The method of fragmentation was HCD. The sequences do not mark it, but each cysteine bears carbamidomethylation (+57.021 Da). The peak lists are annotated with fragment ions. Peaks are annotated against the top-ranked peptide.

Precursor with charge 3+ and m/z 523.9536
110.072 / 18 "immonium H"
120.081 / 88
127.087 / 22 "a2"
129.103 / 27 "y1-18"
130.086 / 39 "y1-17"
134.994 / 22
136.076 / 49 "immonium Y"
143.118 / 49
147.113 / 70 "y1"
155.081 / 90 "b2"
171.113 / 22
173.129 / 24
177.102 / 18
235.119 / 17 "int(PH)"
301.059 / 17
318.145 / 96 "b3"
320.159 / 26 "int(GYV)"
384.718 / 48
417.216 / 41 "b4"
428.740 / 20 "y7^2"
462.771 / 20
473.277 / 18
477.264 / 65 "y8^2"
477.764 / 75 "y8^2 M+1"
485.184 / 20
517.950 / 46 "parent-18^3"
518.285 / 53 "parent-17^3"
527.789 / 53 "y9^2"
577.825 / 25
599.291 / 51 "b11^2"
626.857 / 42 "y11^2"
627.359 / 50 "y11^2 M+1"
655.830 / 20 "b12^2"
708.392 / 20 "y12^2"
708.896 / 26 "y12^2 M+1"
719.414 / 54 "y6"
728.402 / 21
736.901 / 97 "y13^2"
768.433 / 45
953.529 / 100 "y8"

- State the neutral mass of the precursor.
  M = (m/z − 1.00728) × 3 = 1568.839 Da.

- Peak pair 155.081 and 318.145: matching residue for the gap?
  The distance between the peaks is 163.064, which fits the residue mass of tyrosine (Y), 163.063.

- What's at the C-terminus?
  K = lysine.

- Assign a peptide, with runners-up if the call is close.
  #1 PGYVVTPHTMNLLK	0.99

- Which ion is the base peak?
  m/z 953.529 is assigned as y8, that is, the last 8 residues (PHTMNLLK), charge 1+.